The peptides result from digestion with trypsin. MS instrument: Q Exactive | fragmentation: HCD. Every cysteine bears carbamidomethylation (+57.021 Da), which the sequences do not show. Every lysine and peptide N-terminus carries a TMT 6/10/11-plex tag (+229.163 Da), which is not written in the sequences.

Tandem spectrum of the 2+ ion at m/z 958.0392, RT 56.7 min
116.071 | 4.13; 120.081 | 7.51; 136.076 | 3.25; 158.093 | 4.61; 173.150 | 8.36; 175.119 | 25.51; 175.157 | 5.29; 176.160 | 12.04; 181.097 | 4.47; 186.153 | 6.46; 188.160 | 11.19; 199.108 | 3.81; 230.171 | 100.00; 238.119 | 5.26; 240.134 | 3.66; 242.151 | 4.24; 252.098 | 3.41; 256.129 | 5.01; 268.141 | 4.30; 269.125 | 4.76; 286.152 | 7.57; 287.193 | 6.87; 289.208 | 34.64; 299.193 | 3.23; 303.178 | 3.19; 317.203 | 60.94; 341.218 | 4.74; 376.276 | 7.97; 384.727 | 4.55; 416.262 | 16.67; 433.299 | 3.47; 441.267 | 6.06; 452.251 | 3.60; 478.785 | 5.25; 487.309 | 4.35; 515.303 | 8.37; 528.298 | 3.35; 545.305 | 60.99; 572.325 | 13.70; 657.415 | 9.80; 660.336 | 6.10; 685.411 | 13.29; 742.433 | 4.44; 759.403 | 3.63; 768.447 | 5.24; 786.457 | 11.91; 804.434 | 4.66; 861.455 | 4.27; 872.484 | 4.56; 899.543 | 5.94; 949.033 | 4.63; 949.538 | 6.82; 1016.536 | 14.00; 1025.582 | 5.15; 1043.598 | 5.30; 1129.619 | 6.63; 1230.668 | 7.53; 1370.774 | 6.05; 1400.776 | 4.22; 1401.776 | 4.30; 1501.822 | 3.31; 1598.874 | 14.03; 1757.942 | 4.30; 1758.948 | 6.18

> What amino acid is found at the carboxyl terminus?
R, that is, arginine.

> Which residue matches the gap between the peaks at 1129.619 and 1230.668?
With a residue mass of 101.048, threonine (T) matches the gap of 101.049.

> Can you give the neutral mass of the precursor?
The m/z less the proton mass (1.00728), all multiplied by 2, is 1914.064 Da.

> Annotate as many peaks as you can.
158.093 = y(1)-NH3 | 175.119 = y(1) | 181.097 = int(PT-H2O) | 199.108 = int(PT) | 230.171 = whole tag | 238.119 = int(PTG-H2O) | 242.151 = int(IQ) | 256.129 = int(PTG) | 286.152 = y(2)-NH3 | 289.208 = a(1) | 303.178 = y(2) | 317.203 = b(1) | 416.262 = y(3) | 487.309 = a(3) | 515.303 = b(3) | 545.305 = y(4) | 572.325 = b(4) | 657.415 = a(5) | 660.336 = y(5) | 685.411 = b(5) | 759.403 = y(6) | 768.447 = b(6)-H2O | 786.457 = b(6) | 872.484 = y(7) | 899.543 = b(7) | 949.033 = precursor-H2O²⁺ | 949.538 = precursor-H2O²⁺ isotope | 1016.536 = y(9) | 1025.582 = b(9)-H2O | 1043.598 = b(9) | 1129.619 = y(10) | 1230.668 = y(11) | 1370.774 = b(12) | 1400.776 = y(13) | 1401.776 = y(13) isotope | 1501.822 = y(14) | 1598.874 = y(15)

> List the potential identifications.
SPTGLTLGSLVDEIQR
Probability correct: 99%
Lower-ranked matches: none

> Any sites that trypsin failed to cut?
None present.

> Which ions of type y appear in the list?
y1, y2, y3, y4, y5, y6, y7, y9, y10, y11, y13, y14 and y15.

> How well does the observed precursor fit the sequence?
The calculated m/z comes out at 958.0385, for an error of +0.7 ppm.

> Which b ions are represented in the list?
b1, b3, b4, b5, b6, b7, b9 and b12.